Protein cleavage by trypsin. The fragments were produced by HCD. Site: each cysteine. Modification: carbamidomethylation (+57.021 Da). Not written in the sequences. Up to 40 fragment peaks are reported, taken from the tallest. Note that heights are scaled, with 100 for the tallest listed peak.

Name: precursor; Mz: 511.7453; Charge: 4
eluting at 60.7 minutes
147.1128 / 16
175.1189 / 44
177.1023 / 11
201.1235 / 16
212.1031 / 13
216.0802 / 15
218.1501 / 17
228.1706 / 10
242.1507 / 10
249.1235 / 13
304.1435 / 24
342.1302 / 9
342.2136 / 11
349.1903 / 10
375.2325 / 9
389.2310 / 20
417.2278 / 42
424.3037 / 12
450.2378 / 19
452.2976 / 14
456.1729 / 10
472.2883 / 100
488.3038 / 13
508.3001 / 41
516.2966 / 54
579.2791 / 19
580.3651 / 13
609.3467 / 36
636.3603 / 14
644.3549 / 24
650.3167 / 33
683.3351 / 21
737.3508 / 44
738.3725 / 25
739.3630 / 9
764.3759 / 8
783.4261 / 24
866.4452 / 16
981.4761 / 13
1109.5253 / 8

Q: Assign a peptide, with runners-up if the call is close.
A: RM[Oxidation]LVQCMQDQEHPSIR 99%

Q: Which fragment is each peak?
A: 175.1189 y1+; 201.1235 int SI; 304.1435 b2+; 375.2325 y3+; 389.2310 a3+; 417.2278 b3+; 452.2976 b4-CH4SO+; 472.2883 y4+; 488.3038 a4+; 516.2966 b4+; 609.3467 y5+; 644.3549 b5+; 866.4452 y7+; 981.4761 y8+; 1109.5253 y9+

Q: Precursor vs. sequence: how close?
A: Referenced to the computed m/z of 511.7435, the error is +3.5 ppm.